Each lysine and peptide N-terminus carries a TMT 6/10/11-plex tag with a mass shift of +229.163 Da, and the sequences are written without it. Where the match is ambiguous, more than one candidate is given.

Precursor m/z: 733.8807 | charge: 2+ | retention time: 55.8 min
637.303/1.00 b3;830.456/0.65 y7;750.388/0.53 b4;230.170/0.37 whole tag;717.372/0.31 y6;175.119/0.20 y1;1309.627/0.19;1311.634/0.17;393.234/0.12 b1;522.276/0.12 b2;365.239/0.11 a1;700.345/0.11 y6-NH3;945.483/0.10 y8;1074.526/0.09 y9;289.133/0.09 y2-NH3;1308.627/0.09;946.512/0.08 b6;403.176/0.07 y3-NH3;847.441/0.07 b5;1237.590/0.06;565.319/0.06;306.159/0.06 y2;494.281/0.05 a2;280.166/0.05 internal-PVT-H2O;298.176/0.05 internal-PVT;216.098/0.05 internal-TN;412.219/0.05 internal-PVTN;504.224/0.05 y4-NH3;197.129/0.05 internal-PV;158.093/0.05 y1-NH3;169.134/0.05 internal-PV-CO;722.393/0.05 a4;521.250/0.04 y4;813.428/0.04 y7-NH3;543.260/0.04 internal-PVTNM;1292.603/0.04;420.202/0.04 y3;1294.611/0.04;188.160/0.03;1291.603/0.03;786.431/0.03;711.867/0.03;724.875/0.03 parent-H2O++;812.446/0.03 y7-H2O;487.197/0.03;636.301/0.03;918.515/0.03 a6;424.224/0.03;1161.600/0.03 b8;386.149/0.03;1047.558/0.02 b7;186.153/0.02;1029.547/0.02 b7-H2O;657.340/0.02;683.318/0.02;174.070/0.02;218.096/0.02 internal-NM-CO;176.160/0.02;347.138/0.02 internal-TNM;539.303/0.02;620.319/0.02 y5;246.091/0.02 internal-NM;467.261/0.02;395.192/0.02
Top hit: YEDIPVTNMR
Confidence: 99%
Error: +2.1 ppm
Bonds covered: 9 of 9
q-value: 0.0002
Organism: Drosophila melanogaster
Stretches of unproven order: none

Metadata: Sample source (organism): Drosophila melanogaster. The sample: run type: fraction series; strain: w1118; material: thorax (skeletal muscle), male; mixed conditions: age 1 week and 8 weeks; fraction: 9. The proteins had been digested by trypsin. Fragmentation was carried out by HCD, with Orbitrap Fusion as the instrument.